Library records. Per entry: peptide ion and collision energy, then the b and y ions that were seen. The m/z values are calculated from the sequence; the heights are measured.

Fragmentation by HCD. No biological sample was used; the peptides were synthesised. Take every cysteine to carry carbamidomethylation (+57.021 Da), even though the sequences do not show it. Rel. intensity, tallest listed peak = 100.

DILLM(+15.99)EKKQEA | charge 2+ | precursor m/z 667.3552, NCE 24
219.0975 5 (y2)
229.1183 63 (b2)
342.2024 65 (b3)
347.1561 14 (y3)
440.2157 8 (y7++)
455.2864 18 (b4)
475.2511 18 (y4)
496.7577 39 (y8++)
553.2997 100 (y9++)
558.3101 30 (b9++)
602.3218 12 (b5)
603.3461 20 (y5)
609.8417 35 (y10++)
622.8314 85 (b10++)
731.3644 8 (b6)
732.3887 22 (y6)
879.4241 42 (y7)
987.5543 19 (b8)
992.5081 33 (y8)
1105.5922 11 (y9)
1115.6129 9 (b9)

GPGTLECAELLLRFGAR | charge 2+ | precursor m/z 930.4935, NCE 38
155.0815 68 (b2)
175.1190 100 (y1)
212.1030 51 (b3)
246.1561 6 (y2)
303.1775 23 (y3)
313.1506 36 (b4)
426.2347 8 (b5)
450.2459 49 (y4)
473.3033 18 (y8++)
555.2773 12 (b6)
573.3431 6 (y10++)
606.3470 9 (y5)
653.3585 50 (y11++)
717.8798 9 (y12++)
719.4311 8 (y6)
774.4218 7 (y13++)
824.9456 9 (y14++)
832.5152 13 (y7)
853.4564 14 (y15++)
901.9827 14 (y16++)
945.5992 18 (y8)
1074.6418 7 (y9)
1145.6790 11 (y10)
1305.7096 10 (y11)
1434.7522 9 (y12)
1547.8363 6 (y13)

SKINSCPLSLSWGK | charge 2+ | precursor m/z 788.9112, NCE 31
147.1128 30 (y1)
204.1343 49 (y2)
216.1343 100 (b2)
329.2183 41 (b3)
390.2136 26 (y3)
477.2456 45 (y4)
590.3297 9 (y5)
677.3617 18 (y6)
887.4985 40 (y8)
1047.5292 5 (y9)

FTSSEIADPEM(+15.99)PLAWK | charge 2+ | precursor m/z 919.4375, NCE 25
147.1128 9 (y1)
249.1234 12 (b2)
333.1921 28 (y2)
404.2292 14 (y3)
423.1874 5 (b4)
552.2300 27 (b5)
614.3661 33 (y5)
643.8261 3 (y11++)
665.3141 18 (b6)
708.3474 3 (y12++)
736.3512 9 (b7)
761.4014 8 (y6)
851.3781 25 (b8)
890.4440 4 (y7)
987.4968 100 (y8)
1077.4735 3 (b10)
1102.5238 48 (y9)
1173.5609 82 (y10)
1224.5089 6 (b11)
1286.6449 34 (y11)
1415.6875 9 (y12)
1434.6458 4 (b13)
1502.7196 4 (y13)
1505.6829 4 (b14)
1589.7516 6 (y14)

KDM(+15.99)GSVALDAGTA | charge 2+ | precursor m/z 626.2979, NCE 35
191.1026 100 (y2)
244.1292 17 (b2)
248.1241 19 (y3)
317.6469 2 (b6++)
319.1612 3 (y4)
353.1654 29 (b7++)
391.1646 13 (b3)
409.7075 23 (b8++)
434.1881 3 (y5)
448.1860 5 (b4)
467.2209 33 (b9++)
502.7395 9 (b10++)
531.2502 4 (b11++)
535.2181 15 (b5)
547.2722 3 (y6)
581.7740 7 (b12++)
618.3093 2 (y7)
634.2865 59 (b6)
705.3236 100 (b7)
818.4077 36 (b8)
933.4346 69 (b9)
1004.4717 17 (b10)
1061.4932 18 (b11)

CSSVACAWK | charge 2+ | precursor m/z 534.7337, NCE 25
147.1128 27 (y1)
248.0699 43 (b2)
333.1921 13 (y2)
335.1020 14 (b3)
404.2292 7 (y3)
434.1704 3 (b4)
564.2599 25 (y4)
635.2970 77 (y5)
734.3654 32 (y6)
736.2753 3 (b7)
821.3975 100 (y7)
908.4294 32 (y8)
922.3546 4 (b8)

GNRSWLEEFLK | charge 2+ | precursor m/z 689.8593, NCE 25
147.1128 74 (y1)
260.1969 50 (y2)
328.1728 14 (b3)
407.2653 45 (y3)
422.2090 4 (b7++)
486.7303 25 (b8++)
536.3079 39 (y4)
560.2645 46 (b9++)
601.2841 7 (b5)
616.8066 16 (b10++)
665.3505 15 (y5)
714.3682 16 (b6)
778.4345 4 (y6)
843.4108 43 (b7)
964.5139 7 (y7)
972.4534 64 (b8)
1051.5459 9 (y8)
1119.5217 75 (b9)
1232.6058 100 (b10)

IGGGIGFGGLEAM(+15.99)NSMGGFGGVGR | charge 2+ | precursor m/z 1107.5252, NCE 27
171.1128 4 (b2)
175.1190 18 (y1)
228.1343 4 (b3)
232.1404 69 (y2)
285.1557 69 (b4)
331.2088 11 (y3)
388.2303 24 (y4)
398.2398 24 (b5)
445.2518 74 (y5)
455.2613 11 (b6)
592.3202 23 (y6)
602.3297 23 (b7)
649.3416 33 (y7)
659.3511 14 (b8)
706.3631 100 (y8)
716.3726 16 (b9)
778.3532 2 (y16++)
806.8640 7 (y17++)
829.4567 20 (b10)
837.4036 41 (y9)
880.3982 10 (y18++)
908.9089 44 (y19++)
924.4356 41 (y10)
958.4993 23 (b11)
965.4509 17 (y20++)
993.9617 11 (y21++)
1022.4724 19 (y22++)
1029.5364 13 (b12)
1038.4785 53 (y11)
1050.9832 14 (y23++)
1176.5718 9 (b13)
1185.5139 42 (y12)
1256.5510 68 (y13)
1290.6147 7 (b14)
1377.6467 6 (b15)
1385.5936 58 (y14)
1498.6777 16 (y15)
1508.6873 6 (b16)
1555.6992 25 (y16)
1565.7086 3 (b17)
1612.7206 65 (y17)
1622.7301 2 (b18)
1759.7891 14 (y18)
1769.7986 4 (b19)
1816.8105 34 (y19)
1982.9099 3 (b22)

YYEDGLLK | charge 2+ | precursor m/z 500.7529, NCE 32
147.1128 53 (y1)
260.1969 35 (y2)
327.1339 10 (b2)
430.3024 23 (y4)
545.3293 23 (y5)
674.3719 100 (y6)
837.4352 74 (y7)

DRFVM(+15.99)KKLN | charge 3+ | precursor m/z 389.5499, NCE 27
133.0608 39 (y1)
246.1448 15 (y2)
251.6710 3 (y4++)
259.6397 2 (b4++)
272.1353 32 (b2)
325.1887 9 (y5++)
333.1574 4 (b5++)
374.2398 19 (y3)
374.7229 3 (y6++)
397.2049 1 (b6++)
419.2037 100 (b3)
448.2571 3 (y7++)
461.2524 19 (b7++)
502.3347 28 (y4)
517.7944 23 (b8++)
518.2722 61 (b4)
649.3702 8 (y5)
665.3076 5 (b5)
793.4025 5 (b6)

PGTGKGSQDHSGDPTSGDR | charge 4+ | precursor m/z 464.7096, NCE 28
155.0815 4 (b2)
175.1190 8 (y1)
217.6033 7 (y4++)
221.1264 1 (b5++)
256.1292 1 (b3)
268.1272 2 (y5++)
290.1459 2 (y2)
313.1506 2 (b4)
316.6536 33 (y6++)
322.4860 2 (b10+++)
347.1674 23 (y3)
351.4967 3 (b11+++)
370.5038 2 (b12+++)
374.1670 1 (y7++)
408.8462 83 (b13+++)
414.6960 1 (b9++)
434.1994 91 (y4)
441.1971 5 (b14+++)
441.2456 1 (b5)
474.8797 6 (b15+++)
483.2254 6 (b10++)
515.2292 1 (y15+++)
526.7414 3 (b11++)
534.2364 1 (y16+++)
535.2471 20 (y5)
555.2521 5 (b12++)
567.9189 2 (y17+++)
586.9261 12 (y18+++)
612.7656 100 (b13++)
632.2998 28 (y6)
661.2920 11 (b14++)
708.2927 1 (y14++)
711.8159 3 (b15++)
747.3268 1 (y7)
804.3483 2 (y8)
828.3846 2 (b9)
891.3802 1 (y9)